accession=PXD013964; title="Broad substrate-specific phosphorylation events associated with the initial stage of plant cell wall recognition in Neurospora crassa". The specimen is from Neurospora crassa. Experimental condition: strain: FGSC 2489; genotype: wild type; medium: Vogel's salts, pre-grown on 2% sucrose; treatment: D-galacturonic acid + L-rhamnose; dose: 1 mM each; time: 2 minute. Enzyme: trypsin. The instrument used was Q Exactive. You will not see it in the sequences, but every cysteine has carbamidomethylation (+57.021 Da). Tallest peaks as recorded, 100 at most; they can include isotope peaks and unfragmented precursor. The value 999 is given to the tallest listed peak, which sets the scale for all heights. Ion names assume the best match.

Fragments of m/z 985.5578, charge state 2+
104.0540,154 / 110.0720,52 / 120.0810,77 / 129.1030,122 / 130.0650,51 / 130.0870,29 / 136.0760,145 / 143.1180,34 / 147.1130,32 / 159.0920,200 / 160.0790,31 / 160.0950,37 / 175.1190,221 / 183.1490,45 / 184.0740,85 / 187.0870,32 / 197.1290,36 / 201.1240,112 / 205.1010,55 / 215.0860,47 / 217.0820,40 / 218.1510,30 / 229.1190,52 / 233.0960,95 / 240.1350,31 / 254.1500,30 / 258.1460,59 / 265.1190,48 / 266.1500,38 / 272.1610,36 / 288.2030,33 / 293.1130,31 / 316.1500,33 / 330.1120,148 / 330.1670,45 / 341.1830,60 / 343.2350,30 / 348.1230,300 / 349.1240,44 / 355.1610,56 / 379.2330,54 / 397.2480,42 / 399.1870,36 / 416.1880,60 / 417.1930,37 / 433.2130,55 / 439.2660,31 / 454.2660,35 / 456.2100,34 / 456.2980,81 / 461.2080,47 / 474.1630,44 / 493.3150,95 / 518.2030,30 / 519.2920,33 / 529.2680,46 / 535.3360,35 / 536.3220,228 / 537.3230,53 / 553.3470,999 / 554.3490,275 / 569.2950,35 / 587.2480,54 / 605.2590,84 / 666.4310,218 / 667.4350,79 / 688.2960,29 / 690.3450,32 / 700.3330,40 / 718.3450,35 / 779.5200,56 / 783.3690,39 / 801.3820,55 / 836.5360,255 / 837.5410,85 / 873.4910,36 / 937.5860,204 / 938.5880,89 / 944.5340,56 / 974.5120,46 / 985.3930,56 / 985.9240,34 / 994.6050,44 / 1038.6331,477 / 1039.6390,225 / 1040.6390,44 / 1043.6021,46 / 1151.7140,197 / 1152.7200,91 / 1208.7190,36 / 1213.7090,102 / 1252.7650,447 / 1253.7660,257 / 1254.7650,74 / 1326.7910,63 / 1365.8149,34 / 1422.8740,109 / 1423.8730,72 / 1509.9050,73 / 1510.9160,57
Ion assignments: 104.0540 imm(M) | 175.1190 y1 | 201.1240 LS internal | 205.1010 a2 | 215.0860 b2-H2O | 217.0820 TD internal | 229.1190 DL internal | 233.0960 b2 | 240.1350 LSG-H2O internal | 254.1500 GIT-H2O internal | 258.1460 LSG internal | 266.1500 PPA internal | 272.1610 GIT internal | 288.2030 y2 | 316.1500 DLS internal | 330.1120 b3-H2O | 330.1670 TDL internal | 348.1230 b3 | 349.1240 b3 13C | 379.2330 LPPA internal | 433.2130 a4 | 439.2660 y4-NH3 | 456.2980 y4 | 461.2080 b4 | 536.3220 y5-NH3 | 537.3230 y5-NH3 13C | 553.3470 y5 | 554.3490 y5 13C | 587.2480 b6-H2O | 605.2590 b6 | 666.4310 y6 | 667.4350 y6 13C | 700.3330 b7-H2O | 718.3450 b7 | 779.5200 y7 | 801.3820 b8-H2O | 836.5360 y8 | 837.5410 y8 13C | 937.5860 y9 | 938.5880 y9 13C | 1038.6331 y10 | 1039.6390 y10 13C | 1040.6390 y10 13C2 | 1151.7140 y11 | 1152.7200 y11 13C | 1252.7650 y12 | 1253.7660 y12 13C | 1254.7650 y12 13C2 | 1422.8740 y14 | 1423.8730 y14 13C | 1509.9050 y15 | 1510.9160 y15 13C
What it could be:
1. MTDLSGITITTGILPPALR	0.99
Modified residues: none | Elemental formula: C87H152N22O27S | Theoretical neutral mass: 1969.0918 Da | Precursor mass error: +4.7 ppm | Explained intensity: 73% | Backbone bonds with an ion: 16 of 18 | Source protein: Chitin biosynthesis protein CHS5 (NCU07435, Q7SF18) | Residues: 165-183 | Protein's organism: Neurospora crassa | Measured neutral mass: 1969.101 Da | Residues whose order the peaks leave open: M1-T2, P16-A17